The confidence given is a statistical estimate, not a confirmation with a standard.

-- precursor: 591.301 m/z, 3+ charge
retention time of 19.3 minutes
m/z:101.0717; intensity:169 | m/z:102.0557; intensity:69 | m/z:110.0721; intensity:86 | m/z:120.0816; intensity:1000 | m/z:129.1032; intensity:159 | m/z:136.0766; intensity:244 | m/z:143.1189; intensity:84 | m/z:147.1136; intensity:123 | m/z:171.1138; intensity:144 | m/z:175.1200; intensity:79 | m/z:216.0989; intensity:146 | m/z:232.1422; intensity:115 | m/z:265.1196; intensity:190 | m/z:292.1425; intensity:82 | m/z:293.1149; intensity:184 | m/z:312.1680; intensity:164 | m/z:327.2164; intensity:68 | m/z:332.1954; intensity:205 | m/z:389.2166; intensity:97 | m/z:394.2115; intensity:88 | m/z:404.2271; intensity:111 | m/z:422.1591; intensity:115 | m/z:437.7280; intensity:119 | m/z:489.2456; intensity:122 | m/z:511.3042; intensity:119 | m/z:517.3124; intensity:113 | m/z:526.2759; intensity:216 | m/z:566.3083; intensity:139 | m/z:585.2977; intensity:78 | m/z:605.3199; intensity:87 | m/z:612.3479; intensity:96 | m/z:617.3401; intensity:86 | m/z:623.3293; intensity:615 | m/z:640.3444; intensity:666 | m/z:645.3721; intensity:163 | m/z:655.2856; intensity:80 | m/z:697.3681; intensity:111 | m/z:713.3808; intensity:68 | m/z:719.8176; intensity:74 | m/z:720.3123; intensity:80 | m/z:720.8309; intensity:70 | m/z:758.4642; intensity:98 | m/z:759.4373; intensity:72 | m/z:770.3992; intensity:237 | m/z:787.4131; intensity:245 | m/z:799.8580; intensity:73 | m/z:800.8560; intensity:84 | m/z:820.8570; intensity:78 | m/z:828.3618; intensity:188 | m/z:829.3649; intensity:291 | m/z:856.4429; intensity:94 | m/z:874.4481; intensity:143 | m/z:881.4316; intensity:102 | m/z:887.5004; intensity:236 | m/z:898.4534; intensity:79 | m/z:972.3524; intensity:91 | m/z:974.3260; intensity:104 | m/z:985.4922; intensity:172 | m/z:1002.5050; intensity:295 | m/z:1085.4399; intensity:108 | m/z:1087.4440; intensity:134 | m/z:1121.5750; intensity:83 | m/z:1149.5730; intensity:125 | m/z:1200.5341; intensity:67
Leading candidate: GRLPSEFSQFPH[Carbamidomethyl]GQK
Confidence: 65%
Precursor neutral mass: 1770.881 Da
Assignments:
mz,ion
101.07,immonium Q
102.06,immonium E
110.07,immonium H
120.08,immonium F
129.10,y1-H2O
147.11,y1
216.10,int SQ
292.14,int PH[Carbamidomethyl]
312.17,y5++
327.22,b3
332.20,y3
394.21,b7++
437.73,b8++
511.30,b5
526.28,y4
585.30,parent-H2O+++
612.35,a6
623.33,y5
640.34,b6
770.40,y6
787.41,b7
856.44,b8-H2O
874.45,b8
881.43,y7-NH3
898.45,y7
985.49,y8
1002.51,b9
1121.58,a10
1149.57,b10

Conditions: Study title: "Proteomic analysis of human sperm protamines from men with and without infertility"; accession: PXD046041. The specimen is from Homo sapiens. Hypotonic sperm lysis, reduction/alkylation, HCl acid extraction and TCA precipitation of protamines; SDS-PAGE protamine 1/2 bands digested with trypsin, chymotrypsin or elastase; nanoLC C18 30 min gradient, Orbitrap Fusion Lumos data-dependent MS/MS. Conditions of this sample: material: sperm; extract: acid-extracted protamines, gel bands of protamine 1 and 2. The protein sample was treated with trypsin for digestion. Spectra were acquired on Orbitrap Fusion Lumos.